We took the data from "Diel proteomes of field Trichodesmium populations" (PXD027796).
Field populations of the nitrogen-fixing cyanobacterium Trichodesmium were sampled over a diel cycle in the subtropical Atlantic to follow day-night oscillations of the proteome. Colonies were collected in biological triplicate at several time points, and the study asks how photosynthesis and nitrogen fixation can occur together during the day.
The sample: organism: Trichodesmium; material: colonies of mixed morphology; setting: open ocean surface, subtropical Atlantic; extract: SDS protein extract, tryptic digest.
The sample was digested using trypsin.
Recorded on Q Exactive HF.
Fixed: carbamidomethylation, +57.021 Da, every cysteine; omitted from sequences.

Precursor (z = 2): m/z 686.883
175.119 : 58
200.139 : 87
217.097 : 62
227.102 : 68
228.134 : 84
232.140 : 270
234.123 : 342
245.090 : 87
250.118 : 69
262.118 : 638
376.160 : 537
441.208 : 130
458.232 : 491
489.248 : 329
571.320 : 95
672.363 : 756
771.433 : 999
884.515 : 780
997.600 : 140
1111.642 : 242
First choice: NFNLLVTLPEGR, almost certain, 99%
PTMs: none; Calculated mass: 1371.7510 Da; Matched intensity: 98%; Measured neutral mass: 1371.751 Da
Explained peaks: 175.12 -> y1; 200.14 -> internal-NL-CO; 227.10 -> internal-PE; 228.13 -> internal-NL; 232.14 -> y2; 234.12 -> a2; 245.09 -> b2-NH3; 262.12 -> b2; 376.16 -> b3; 441.21 -> y4-NH3; 458.23 -> y4; 489.25 -> b4; 571.32 -> y5; 672.36 -> y6; 771.43 -> y7; 884.52 -> y8; 997.60 -> y9; 1111.64 -> y10